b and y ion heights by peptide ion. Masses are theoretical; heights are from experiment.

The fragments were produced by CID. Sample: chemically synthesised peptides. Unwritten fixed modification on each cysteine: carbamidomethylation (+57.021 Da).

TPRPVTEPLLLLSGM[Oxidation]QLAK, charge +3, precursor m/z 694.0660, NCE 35
- 199.108(3) [b2]
- 218.150(52) [y2]
- 226.634(2) [b4++]
- 230.150(2) [y4++]
- 276.169(1) [b5++]
- 326.692(1) [b6++]
- 331.234(32) [y3]
- 332.178(11) [y6++]
- 355.209(12) [b3]
- 375.694(4) [y7++]
- 391.214(3) [b7++]
- 432.236(23) [y8++]
- 439.740(21) [b8++]
- 452.262(3) [b4]
- 459.293(48) [y4]
- 488.778(33) [y9++]
- 496.282(52) [b9++]
- 545.320(54) [y10++]
- 551.330(41) [b5]
- 552.824(202) [b10++]
- 606.328(79) [y5]
- 609.366(816) [b11++]
- 650.389(53) [y12++]
- 652.378(80) [b6]
- 663.349(911) [y6]
- 665.908(1000) [b12++]
- 709.424(393) [b13++]
- 714.910(3) [y13++]
- 737.935(41) [b14++]
- 750.381(718) [y7]
- 765.434(3) [y14++]
- 781.420(45) [b7]
- 811.453(99) [b15++]
- 863.466(340) [y8]
- 863.495(340) [y16++]
- 875.482(95) [b16++]
- 878.473(1) [b8]
- 932.024(661) [b17++]
- 941.545(9) [y17++]
- 967.543(746) [b18++]
- 976.550(109) [y9]
- 990.072(3) [y18++]
- 991.557(76) [b9]
- 1089.634(12) [y10]
- 1104.641(62) [b10]
- 1202.718(2) [y11]
- 1217.725(36) [b11]
- 1299.771(3) [y12]
- 1330.809(1) [b12]
- 1474.863(2) [b14]

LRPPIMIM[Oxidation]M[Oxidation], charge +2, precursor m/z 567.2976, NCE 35
- 166.053(66) [y1]
- 270.192(472) [b2]
- 289.195(4) [b5++]
- 313.089(259) [y2]
- 367.245(9) [b3]
- 411.257(29) [b7++]
- 426.173(156) [y3]
- 464.298(21) [b4]
- 484.775(218) [b8++]
- 510.756(184) [y8++]
- 557.213(201) [y4]
- 577.382(276) [b5]
- 670.297(8) [y5]
- 708.423(226) [b6]
- 767.350(22) [y6]
- 821.507(388) [b7]
- 864.403(1000) [y7]
- 968.542(305) [b8]
- 1020.504(18) [y8]

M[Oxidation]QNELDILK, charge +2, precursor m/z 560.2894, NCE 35
- 260.197(262) [y2]
- 276.101(215) [b2]
- 301.200(1) [y5++]
- 373.281(346) [y3]
- 390.144(74) [b3]
- 422.742(10) [y7++]
- 486.772(18) [y8++]
- 488.308(324) [y4]
- 519.187(192) [b4]
- 601.392(282) [y5]
- 632.271(96) [b5]
- 730.435(343) [y6]
- 747.298(204) [b6]
- 844.477(1000) [y7]
- 860.382(141) [b7]
- 972.536(62) [y8]
- 973.466(164) [b8]

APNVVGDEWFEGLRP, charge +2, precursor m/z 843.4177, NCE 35
- 272.172(65) [y2]
- 283.140(28) [b3]
- 382.208(131) [b4]
- 385.256(12) [y3]
- 442.277(128) [y4]
- 452.737(1) [y7++]
- 481.277(125) [b5]
- 517.259(1) [y8++]
- 538.298(31) [b6]
- 571.320(140) [y5]
- 603.283(13) [y10++]
- 653.325(76) [b7]
- 702.351(9) [y12++]
- 718.388(159) [y6]
- 782.368(54) [b8]
- 785.886(1000) [b14++]
- 807.899(127) [y14++]
- 904.468(166) [y7]
- 968.447(52) [b9]
- 1033.510(167) [y8]
- 1115.516(55) [b10]
- 1148.537(138) [y9]
- 1205.559(824) [y10]
- 1244.558(77) [b11]
- 1301.580(10) [b12]
- 1304.627(475) [y11]
- 1403.695(66) [y12]
- 1414.664(102) [b13]
- 1517.738(39) [y13]
- 1570.765(7) [b14]

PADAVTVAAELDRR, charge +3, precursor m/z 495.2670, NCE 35
- 166.114(154) [y2++]
- 169.097(61) [b2]
- 175.119(22) [y1]
- 223.627(1) [y3++]
- 280.169(10) [y4++]
- 284.124(85) [b3]
- 331.220(112) [y2]
- 344.690(3) [y5++]
- 355.161(51) [b4]
- 380.209(6) [y6++]
- 415.728(12) [y7++]
- 446.247(7) [y3]
- 454.230(31) [b5]
- 465.262(32) [y8++]
- 515.786(243) [y9++]
- 555.277(8) [b6]
- 559.331(9) [y4]
- 565.320(250) [y10++]
- 600.838(210) [y11++]
- 654.346(12) [b7]
- 655.341(16) [b13++]
- 658.352(1000) [y12++]
- 688.374(2) [y5]
- 693.870(717) [y13++]
- 725.383(6) [b8]
- 759.411(2) [y6]
- 796.420(2) [b9]
- 830.448(3) [y7]
- 925.463(5) [b10]
- 929.516(1) [y8]
- 1030.564(1) [y9]
- 1038.547(3) [b11]
- 1153.573(58) [b12]